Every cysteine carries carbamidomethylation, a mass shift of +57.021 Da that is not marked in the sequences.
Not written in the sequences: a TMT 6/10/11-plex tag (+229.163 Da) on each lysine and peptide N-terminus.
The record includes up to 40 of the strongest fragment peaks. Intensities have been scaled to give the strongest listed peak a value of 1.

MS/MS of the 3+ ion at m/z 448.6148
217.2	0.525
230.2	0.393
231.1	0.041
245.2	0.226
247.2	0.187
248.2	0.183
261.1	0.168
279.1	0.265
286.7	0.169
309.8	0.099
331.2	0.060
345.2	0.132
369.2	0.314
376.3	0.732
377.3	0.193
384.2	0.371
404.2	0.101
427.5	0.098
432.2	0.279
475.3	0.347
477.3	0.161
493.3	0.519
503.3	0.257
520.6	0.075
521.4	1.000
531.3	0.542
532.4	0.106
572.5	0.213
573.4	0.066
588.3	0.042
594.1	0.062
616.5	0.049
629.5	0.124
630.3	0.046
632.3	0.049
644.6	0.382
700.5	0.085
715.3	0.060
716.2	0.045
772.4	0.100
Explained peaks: y1+ +K (376.3) | y2+ +V (475.3) | y3+ +P (572.5) | y3++ (286.7) | y4+ +G (629.5) | y5+ +A (700.5) | b1+ +D (345.2) | b2+ +S (432.2) | b3+ +V (531.3) | b5+ +IA (715.3) | b6+ +G (772.4) | a2+ (404.2) | a3+ (503.3) | y1+ iso1 (377.3) | b3+ iso1 (532.4) | y3+ iso1 (573.4) | y4+ iso1 (630.3)
Leading candidate: DSVIAGPVK, probability 0.99
PTMs: only the fixed ones; Calculated mass: 1342.8226 Da; Precursor error: -0.0 ppm; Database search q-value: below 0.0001; Measured neutral mass: 1342.823 Da

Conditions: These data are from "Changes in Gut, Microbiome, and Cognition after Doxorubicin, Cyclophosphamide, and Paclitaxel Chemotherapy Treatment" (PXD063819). Sample species: Mus musculus. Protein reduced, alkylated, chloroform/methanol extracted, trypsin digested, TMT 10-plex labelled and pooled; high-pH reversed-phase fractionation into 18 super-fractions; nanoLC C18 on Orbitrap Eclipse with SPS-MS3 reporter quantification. The enzyme used for digestion was trypsin. The mass spectrometer was Orbitrap Eclipse. The fragment scans are low resolution (about ±0.5 m/z).